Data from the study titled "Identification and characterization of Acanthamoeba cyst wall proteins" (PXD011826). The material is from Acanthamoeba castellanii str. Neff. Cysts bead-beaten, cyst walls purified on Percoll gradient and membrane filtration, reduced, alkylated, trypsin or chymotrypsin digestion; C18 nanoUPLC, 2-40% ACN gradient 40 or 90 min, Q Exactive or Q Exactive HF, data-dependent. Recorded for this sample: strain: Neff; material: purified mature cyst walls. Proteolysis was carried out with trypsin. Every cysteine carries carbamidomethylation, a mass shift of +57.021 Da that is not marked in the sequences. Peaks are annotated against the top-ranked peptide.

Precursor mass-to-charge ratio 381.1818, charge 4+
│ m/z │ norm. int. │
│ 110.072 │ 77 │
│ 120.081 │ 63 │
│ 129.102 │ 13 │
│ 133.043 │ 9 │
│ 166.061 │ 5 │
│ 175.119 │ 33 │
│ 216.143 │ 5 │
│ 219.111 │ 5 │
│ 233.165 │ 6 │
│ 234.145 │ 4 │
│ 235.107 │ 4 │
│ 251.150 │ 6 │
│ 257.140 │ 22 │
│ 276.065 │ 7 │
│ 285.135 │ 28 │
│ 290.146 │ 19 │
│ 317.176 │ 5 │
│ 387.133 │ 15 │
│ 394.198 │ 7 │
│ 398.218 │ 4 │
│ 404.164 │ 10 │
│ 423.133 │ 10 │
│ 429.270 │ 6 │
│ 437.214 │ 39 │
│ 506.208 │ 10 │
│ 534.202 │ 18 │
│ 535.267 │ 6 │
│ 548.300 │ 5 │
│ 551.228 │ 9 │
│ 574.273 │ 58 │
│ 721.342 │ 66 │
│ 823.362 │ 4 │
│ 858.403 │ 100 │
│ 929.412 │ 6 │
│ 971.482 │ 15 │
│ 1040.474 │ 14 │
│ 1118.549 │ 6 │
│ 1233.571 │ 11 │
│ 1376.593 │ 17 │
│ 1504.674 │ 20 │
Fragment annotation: 175.119 is y1 +R, 290.146 is y2 +D, 437.214 is y3 +F, 219.111 is y3^2, 574.273 is y4 +H, 721.342 is y5 +F, 858.403 is y6 +H, 971.482 is y7 +I, 1118.549 is y8 +F, 1233.571 is y9 +D, 404.164 is b3 +KCD, 551.228 is b4 +F, 1376.593 is y10-17, 387.133 is b3-17, 534.202 is b4-17, 251.150 is int(IH), 257.140 is int(HF-28), 276.065 is int(CD), 285.135 is int(HF), 398.218 is int(FIH), 423.133 is int(CDF), 110.072 is H immonium, 120.081 is F immonium, 133.043 is C(cam) immonium
ID: KCDFIHFHFDR
Probability correct: 0.99
Theoretical neutral mass: 1520.6983 Da
Precursor mass error: -0.1 ppm
Intensity explained: 84%
Bond coverage: 9 of 10
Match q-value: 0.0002
Observed mass: 1520.698 Da